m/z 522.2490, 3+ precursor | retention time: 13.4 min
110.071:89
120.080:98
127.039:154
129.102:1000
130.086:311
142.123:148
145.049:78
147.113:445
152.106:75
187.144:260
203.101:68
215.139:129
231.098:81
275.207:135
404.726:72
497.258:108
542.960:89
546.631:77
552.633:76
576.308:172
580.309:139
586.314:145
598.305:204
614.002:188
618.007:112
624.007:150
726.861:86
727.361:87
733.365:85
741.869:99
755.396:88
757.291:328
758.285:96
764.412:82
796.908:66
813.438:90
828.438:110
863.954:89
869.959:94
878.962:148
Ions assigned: 497.26 -> y4, 598.31 -> y5, 404.73 -> y7++, 757.29 -> b7, 110.07 -> immonium H
Assignment: C[Pyro-carbamidomethyl]AVDRGDPITHQGR (speculative)
Neutral mass: 1563.725 Da

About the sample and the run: Enzyme: trypsin. The spectra were recorded on Orbitrap Exploris 480.